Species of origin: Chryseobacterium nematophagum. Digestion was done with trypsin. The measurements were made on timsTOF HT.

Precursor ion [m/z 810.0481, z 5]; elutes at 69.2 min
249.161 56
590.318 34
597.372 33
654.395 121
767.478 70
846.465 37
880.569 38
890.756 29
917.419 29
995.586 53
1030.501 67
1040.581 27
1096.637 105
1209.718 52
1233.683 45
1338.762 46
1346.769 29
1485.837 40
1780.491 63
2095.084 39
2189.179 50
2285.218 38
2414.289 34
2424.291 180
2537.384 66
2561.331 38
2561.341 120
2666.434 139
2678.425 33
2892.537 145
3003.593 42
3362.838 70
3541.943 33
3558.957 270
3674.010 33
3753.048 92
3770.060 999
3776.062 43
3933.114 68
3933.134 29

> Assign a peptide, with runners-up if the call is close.
IYPNPVKDLLNIELPHKVNDFTFEITDLLGHSLIK
Confidence in the match: firm, 99%

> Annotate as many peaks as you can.
a2 249.161, y5 597.372, y6 654.395, y7 767.478, y22(3+) 846.465, y8 880.569, y9 995.586, b9 1040.581, y10 1096.637, y11 1209.718, y12 1338.762, y13 1485.837, y21 2424.291, y22 2537.384, y23 2666.434, y29 3362.838, y31-NH3 3541.943, y31 3558.957, y33-NH3 3753.048, y33 3770.060, y34 3933.114

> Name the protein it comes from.
T9SS C-terminal target domain-containing protein (D1632_10965, A0A3M7LF37), residues 323 to 357; the same sequence is also encoded elsewhere (other genes: 1).

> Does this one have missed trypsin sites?
Missed cleavages: 2; C-terminal to K7 and K17.

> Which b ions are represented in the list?
b9.